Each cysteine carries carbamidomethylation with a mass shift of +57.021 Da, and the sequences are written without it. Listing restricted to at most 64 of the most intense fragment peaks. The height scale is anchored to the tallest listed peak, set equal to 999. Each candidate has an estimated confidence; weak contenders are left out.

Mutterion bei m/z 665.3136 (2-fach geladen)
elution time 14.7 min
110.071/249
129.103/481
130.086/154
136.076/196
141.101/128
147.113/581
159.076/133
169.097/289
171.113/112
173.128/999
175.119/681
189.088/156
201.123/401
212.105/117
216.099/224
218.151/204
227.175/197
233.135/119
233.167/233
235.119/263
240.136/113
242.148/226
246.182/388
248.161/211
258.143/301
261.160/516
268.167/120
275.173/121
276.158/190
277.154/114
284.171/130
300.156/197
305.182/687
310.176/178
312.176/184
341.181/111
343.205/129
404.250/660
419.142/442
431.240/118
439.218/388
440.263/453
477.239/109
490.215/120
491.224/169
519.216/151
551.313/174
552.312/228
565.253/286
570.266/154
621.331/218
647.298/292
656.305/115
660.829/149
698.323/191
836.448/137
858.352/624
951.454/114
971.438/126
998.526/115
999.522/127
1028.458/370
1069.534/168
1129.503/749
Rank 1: SITGLCQEEHR
Posterior probability: 99%
PTMs: only the fixed ones | Matched intensity: 31% | Bonds covered: 8 of 10 | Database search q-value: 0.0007 | Protein match: Large ribosomal subunit protein mL66 (MRPS18A, P82919) | Protein's organism: Bos taurus | Order not shown by the fragments: S1-I2
Labelled peaks: 173.128 -> a2+ | 1129.503 -> y9+ | 175.119 -> y1+ | 858.352 -> y6+ | 201.123 -> b2+ | 1028.458 -> y8+ | 565.253 -> y9++ | 110.071 -> immonium H | 698.323 -> y5+ | 312.176 -> y2+ | 570.266 -> y4+ | 971.438 -> y7+ | 656.305 -> precursor-H2O++ | 341.181 -> b4-H2O+

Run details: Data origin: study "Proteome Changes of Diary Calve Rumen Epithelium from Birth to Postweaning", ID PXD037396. Material from Bos taurus was analysed. The sample: strain: Holstein; material: rumen epithelium. Protease for the digest: trypsin. Note that the data were acquired on Q Exactive HF with HCD fragmentation.